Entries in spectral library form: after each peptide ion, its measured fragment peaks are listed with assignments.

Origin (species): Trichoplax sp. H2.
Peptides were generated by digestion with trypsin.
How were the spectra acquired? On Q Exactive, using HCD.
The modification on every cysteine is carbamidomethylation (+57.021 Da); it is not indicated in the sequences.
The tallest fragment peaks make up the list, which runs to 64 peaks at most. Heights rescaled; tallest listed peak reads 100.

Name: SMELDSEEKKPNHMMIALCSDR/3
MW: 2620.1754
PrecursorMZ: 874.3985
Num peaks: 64
120.080 55
129.102 100
130.085 24
136.074 31
143.081 43
143.117 9
147.112 41
155.080 31
167.080 11
169.059 9
173.091 67
173.127 10
175.118 54 y1
183.075 22
183.111 19
185.091 18
186.122 9
191.084 40 a2
197.127 26
201.085 32
201.122 63
215.138 9
216.095 10
217.133 9
219.079 37 b2
228.133 9
229.117 43
230.076 23
240.132 18
243.106 19
245.076 20
258.106 21
269.123 11
278.151 25
287.133 25
298.101 26
314.134 9
343.207 9
348.121 39 b3
359.238 37
362.200 20
383.189 22
474.264 10
525.251 11
617.273 9 y10++
675.357 10
720.397 23
721.325 22 y6
786.871 9 y13++
792.380 10
793.902 27
800.888 10
801.387 27
802.378 11
834.409 11 y7
850.919 9 y14++
868.726 9 precursor-NH3+++
965.462 41
993.501 9
1091.568 11
1096.479 9 y9
1444.641 27 y12
1600.791 9
1601.761 12
Estimated confidence: secure

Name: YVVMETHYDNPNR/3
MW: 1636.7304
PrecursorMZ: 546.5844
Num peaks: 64
84.045 15 Imm-E-H2O
84.081 15
86.097 79
96.759 6
101.071 32
110.072 17 Imm-H
120.081 8
129.066 11
129.102 23
130.087 10
136.076 100 Imm-Y
143.118 69
147.113 24
155.118 11
157.133 8
166.086 3
171.113 48
171.149 7
175.119 11 y1
185.165 31
186.123 11
197.129 6
199.144 6
199.180 16
200.103 7
201.032 5
203.121 13
213.160 13
218.059 8
228.134 21
231.116 7
235.144 65 a2
239.113 5
244.165 13
248.160 13
263.138 13 b2
271.176 3
276.101 10
347.140 4
361.243 7
365.210 8
382.208 3
386.214 3 y3
390.165 7
397.209 8
429.237 6
458.205 7 y7++
500.259 14 y4
564.250 3 y9-H2O++
615.284 9 y5
632.360 5
638.772 10 y10++
646.378 22
688.298 9 y11++
733.418 10
746.403 6
778.348 13 y6
793.411 11
857.473 15
864.436 6
865.415 4
878.436 6
880.443 12
921.463 16
Estimated confidence: secure

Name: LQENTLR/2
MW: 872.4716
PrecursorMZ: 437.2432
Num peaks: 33
69.071 1
70.066 4
72.081 4
84.045 3 Imm-E-H2O
84.081 9
86.097 100 Imm-L/I
96.756 3
101.071 2 Imm-Q
104.053 2
110.072 4
120.081 1
129.102 12
130.086 1
131.118 24
136.075 3
147.113 1
157.133 1
175.118 10 y1
208.096 3
225.123 9 b2-NH3
241.081 1
242.149 12 b2
288.203 3 y2
343.207 2
371.696 10 y6-H2O++
372.191 1 y6-NH3++
380.700 1 y6++
389.251 4 y3
403.881 1
471.302 1
503.296 5 y4
614.319 2 y5-H2O
632.335 14 y5
Estimated confidence: secure